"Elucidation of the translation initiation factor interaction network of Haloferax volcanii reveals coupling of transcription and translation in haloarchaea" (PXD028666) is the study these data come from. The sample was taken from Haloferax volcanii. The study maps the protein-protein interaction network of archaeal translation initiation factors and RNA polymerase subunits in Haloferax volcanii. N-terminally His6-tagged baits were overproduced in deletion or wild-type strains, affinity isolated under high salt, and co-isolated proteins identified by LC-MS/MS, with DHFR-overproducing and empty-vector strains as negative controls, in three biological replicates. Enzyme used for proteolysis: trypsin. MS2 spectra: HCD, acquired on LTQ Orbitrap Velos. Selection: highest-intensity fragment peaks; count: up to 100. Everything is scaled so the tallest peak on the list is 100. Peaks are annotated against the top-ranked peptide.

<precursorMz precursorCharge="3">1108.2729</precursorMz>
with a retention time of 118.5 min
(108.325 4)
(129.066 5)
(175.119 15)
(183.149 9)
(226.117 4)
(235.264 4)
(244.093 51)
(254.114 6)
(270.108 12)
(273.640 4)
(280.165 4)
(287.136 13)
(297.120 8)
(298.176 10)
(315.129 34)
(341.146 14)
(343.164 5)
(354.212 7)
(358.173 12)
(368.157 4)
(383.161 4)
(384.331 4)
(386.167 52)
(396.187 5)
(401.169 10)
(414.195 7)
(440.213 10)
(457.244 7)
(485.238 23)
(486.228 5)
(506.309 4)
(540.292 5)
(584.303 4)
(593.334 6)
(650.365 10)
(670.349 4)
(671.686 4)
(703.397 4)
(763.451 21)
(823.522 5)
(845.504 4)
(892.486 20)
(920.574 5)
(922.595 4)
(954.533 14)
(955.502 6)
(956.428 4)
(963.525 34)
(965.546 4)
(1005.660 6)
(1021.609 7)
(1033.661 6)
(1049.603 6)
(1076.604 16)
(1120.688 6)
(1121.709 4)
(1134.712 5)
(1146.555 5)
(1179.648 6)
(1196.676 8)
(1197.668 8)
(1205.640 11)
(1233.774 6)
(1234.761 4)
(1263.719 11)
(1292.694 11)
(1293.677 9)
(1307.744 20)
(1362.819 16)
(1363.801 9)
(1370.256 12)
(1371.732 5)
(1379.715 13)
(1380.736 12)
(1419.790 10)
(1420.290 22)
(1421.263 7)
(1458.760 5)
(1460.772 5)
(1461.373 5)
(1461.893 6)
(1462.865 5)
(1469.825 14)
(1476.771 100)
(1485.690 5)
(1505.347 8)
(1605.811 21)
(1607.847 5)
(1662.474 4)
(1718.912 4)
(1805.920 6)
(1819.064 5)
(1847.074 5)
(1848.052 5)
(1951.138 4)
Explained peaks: y1 +R (175.119); y4 +FAI (506.309); y5 +S (593.334); y6 +G (650.365); y7 +L (763.451); y8 +E (892.486); y9 +A (963.525); y10 +I (1076.604); y11 +E (1205.640); y12 +S (1292.694); y13 +S (1379.715); y14 +P (1476.771); y15 +E (1605.811); y16 +I (1718.912); y17 +S (1805.920); y25(2+) (1370.256); y26(2+) +V (1419.790); b2 +AG (129.066); b3 +D (244.093); b4 +A (315.129); b5 +A (386.167); b6 +V (485.238); b7 +V (584.303); b10 +TLR (954.533); b12 +PQ (1179.648); b13 +K (1307.744); y14-H2O (1458.760); b4-H2O (297.120); b5-H2O (368.157); a4 (287.136); a5 (358.173); a6 (457.244); int PQ (226.117); int PLS-H2O (280.165); int PLS (298.176); int PQK (354.212); int EPSS (401.169); y26(2+) iso1 (1420.290)
Ranking: {"AGDAAVVTLRPQKPLSIEPSSEIAELGSFAIR": 0.99}
Error: +1.1 ppm
Backbone bonds with an ion: 24 of 31
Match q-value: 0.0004
Species: Haloferax volcanii